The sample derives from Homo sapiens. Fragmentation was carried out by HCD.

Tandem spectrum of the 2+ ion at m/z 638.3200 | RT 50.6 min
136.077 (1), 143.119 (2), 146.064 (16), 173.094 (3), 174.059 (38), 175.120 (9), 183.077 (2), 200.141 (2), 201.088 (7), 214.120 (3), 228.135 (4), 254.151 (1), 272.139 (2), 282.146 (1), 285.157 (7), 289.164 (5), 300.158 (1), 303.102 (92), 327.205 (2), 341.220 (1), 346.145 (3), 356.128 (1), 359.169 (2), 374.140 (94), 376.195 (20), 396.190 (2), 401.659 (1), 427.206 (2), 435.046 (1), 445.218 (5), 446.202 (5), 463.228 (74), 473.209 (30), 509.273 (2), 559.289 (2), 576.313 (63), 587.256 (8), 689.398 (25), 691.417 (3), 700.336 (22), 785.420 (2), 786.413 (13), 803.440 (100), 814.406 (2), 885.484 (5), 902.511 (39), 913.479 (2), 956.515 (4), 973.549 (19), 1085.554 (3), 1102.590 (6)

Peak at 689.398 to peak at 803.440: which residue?
Peak-to-peak difference 114.042; matches asparagine (N), residue mass 114.043.

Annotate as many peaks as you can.
a(1) 146.064; int EA-CO 173.094; b(1) 174.059; y(1) 175.120; int EA-H2O 183.077; int NL-CO 200.141; int EA 201.088; int VN 214.120; int NL 228.135; y(2)-NH3 272.139; int EAV-H2O 282.146; int AVN 285.157; y(2) 289.164; int EAV 300.158; b(2) 303.102; int VNL 327.205; int NLL 341.220; a(3) 346.145; b(3)-H2O 356.128; y(3)-NH3 359.169; b(3) 374.140; y(3) 376.195; y(4)-H2O 445.218; y(4)-NH3 446.202; y(4) 463.228; b(4) 473.209; y(5)-NH3 559.289; y(5) 576.313; b(5) 587.256; y(6) 689.398; b(6) 700.336; y(7)-NH3 786.413; y(7) 803.440; y(8)-NH3 885.484; y(8) 902.511; y(9)-NH3 956.515; y(9) 973.549; y(10) 1102.590

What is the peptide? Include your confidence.
#1 [Acetyl]-MEAVNLLSSNR (90%)

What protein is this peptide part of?
AP-2 complex subunit alpha-2 (AP2A2, O94973), residues 77 to 87.

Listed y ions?
y1, y2, y3, y4, y5, y6, y7, y8, y9 and y10.

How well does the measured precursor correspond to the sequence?
The m/z should be 638.3217 in theory, so the error is -2.7 ppm.

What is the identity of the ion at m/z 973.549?
m/z 973.549 is due to y(9), that is, the last 9 residues (AVNLLSSNR), charge 1+.